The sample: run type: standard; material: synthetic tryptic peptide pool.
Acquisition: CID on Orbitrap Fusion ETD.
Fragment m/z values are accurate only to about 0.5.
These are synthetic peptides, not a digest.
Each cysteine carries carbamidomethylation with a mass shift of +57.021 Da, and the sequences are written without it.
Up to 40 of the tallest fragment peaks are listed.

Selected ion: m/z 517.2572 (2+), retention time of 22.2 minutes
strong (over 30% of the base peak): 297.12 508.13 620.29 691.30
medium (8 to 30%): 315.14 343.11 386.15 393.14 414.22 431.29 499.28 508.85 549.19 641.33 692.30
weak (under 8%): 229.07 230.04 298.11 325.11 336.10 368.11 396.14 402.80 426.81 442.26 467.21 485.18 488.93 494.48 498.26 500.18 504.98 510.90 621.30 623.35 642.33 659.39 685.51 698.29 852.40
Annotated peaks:
mz,ion
336.10,y3 +PGY
393.14,y4 +G
549.19,y5 +R
620.29,y6 +A
691.30,y7 +A
402.80,y8²⁺ +I
431.29,y9²⁺ +G
230.04,b3 +GDG
343.11,b4 +I
414.22,b5 +A
485.18,b6 +A
641.33,b7 +R
698.29,b8 +G
852.40,b10 +PG
325.11,b4-H2O
396.14,b5-H2O
467.21,b6-H2O
623.35,b7-H2O
315.14,a4
386.15,a5
508.13,parent-H2O²⁺
621.30,y6 M+1
642.33,b7 M+1
692.30,y7 M+1
Hits:
1. GDGIAARGPGY 99%
Modified residues: none
Chemical formula: C44H68N14O15
Calculated monoisotopic mass: 1032.4989 Da
Share of listed intensity explained: 79%
Cleavages seen: 8 of 10
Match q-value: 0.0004
Order taken from the database: G1-D2, P9-G10